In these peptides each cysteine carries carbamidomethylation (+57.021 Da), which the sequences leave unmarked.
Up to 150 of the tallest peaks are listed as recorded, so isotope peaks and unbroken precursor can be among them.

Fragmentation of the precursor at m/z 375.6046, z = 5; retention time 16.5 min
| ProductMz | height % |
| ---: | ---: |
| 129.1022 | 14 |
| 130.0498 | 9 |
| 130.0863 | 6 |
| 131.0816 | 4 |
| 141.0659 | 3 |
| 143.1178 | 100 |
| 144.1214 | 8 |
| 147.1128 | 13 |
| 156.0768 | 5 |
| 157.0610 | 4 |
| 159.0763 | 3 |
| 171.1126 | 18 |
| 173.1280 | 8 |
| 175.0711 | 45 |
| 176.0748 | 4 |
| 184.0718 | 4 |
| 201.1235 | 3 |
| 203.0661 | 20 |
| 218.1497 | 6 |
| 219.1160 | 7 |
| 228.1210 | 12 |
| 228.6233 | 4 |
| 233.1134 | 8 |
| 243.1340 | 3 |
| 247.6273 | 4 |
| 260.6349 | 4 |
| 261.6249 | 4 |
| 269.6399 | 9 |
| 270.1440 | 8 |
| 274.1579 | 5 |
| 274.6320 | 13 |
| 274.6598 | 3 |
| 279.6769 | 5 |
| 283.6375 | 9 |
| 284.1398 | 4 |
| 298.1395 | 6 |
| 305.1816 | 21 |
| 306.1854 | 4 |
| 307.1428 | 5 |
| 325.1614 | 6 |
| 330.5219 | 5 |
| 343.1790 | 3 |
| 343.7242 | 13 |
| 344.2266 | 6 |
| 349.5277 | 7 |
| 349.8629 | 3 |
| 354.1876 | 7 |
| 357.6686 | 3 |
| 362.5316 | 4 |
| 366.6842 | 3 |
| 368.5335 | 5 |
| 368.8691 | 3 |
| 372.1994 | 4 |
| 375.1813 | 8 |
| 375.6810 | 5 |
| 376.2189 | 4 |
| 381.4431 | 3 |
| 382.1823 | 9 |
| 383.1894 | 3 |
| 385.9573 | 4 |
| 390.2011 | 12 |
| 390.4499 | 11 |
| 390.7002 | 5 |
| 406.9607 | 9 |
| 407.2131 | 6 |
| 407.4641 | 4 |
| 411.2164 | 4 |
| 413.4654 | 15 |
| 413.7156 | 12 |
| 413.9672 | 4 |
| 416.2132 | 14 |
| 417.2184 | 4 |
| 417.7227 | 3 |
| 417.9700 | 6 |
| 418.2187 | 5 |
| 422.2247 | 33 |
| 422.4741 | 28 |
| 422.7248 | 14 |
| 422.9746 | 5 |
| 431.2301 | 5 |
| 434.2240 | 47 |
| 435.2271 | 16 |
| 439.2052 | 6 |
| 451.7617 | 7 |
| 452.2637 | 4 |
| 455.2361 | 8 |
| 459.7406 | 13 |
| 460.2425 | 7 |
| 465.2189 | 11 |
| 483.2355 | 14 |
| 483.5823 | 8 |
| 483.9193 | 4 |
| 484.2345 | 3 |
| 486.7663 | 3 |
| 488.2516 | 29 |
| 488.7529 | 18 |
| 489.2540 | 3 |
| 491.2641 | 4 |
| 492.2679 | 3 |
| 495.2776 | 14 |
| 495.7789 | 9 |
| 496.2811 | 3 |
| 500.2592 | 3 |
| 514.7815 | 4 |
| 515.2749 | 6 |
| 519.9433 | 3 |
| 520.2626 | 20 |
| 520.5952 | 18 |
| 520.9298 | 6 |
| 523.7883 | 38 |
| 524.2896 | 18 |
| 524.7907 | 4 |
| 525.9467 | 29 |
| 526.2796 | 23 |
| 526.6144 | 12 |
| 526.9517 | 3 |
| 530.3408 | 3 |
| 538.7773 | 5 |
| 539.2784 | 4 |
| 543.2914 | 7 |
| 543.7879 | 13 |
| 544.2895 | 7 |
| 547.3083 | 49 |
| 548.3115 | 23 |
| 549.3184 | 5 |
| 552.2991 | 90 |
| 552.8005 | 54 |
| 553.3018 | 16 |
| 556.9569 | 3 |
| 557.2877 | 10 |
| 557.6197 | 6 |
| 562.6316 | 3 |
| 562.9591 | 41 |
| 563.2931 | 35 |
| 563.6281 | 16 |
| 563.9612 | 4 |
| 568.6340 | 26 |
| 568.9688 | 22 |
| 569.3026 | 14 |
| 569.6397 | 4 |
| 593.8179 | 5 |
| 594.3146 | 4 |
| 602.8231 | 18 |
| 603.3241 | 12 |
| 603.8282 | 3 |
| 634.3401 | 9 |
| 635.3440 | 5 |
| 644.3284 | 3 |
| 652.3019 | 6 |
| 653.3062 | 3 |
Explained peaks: y1-H2O 129.1022; y1-NH3 130.0863; internal GT-CO 131.0816; internal GT-H2O 141.0659; a2 143.1178; a2 13C 144.1214; y1 147.1128; internal GT 159.0763; b2 171.1126; y9 3+ 330.5219; y6 2+ 343.7242; y6 2+ 13C 344.2266; y10 3+ 349.5277; y10 3+ 13C 349.8629; y11 3+ 368.5335; y11 3+ 13C 368.8691; p-NH3 5+ 372.1994; b10-H2O 2+ 434.2240; y8 2+ 451.7617; y8 2+ 13C 452.2637; y9-NH3 2+ 486.7663; y9 2+ 495.2776; y9 2+ 13C 495.7789; y9 2+ 13C2 496.2811; y10-H2O 2+ 514.7815; y10-NH3 2+ 515.2749; y10 2+ 523.7883; y10 2+ 13C 524.2896; y10 2+ 13C2 524.7907; y16 3+ 525.9467; y16 3+ 13C 526.2796; y16 3+ 13C2 526.6144; y16 3+ 13C3 526.9517; y5 530.3408; y11-H2O 2+ 543.2914; y11-NH3 2+ 543.7879; y11-NH3 2+ 13C 544.2895; y11 2+ 552.2991; y11 2+ 13C 552.8005; y11 2+ 13C2 553.3018; y17 3+ 568.6340; y17 3+ 13C 568.9688; y17 3+ 13C2 569.3026; y17 3+ 13C3 569.6397; y12-H2O 2+ 593.8179; y12-H2O 2+ 13C 594.3146; y12 2+ 602.8231; y12 2+ 13C 603.3241; y12 2+ 13C2 603.8282
Peptide call: AVQGRGTTGGSTDRGRLGK, probability 99%
Modifications: none | Calculated mass: 1872.9878 Da | Precursor mass error: -0.6 ppm | Bond coverage: 10 of 18 | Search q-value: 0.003 | Measured neutral mass: 1872.987 Da

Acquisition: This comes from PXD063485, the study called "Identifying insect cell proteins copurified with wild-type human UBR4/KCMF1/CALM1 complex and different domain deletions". The sample under study is from Trichoplusia ni. Enzyme: trypsin. Peptides were fragmented with HCD and the spectra were recorded on Orbitrap Exploris 480.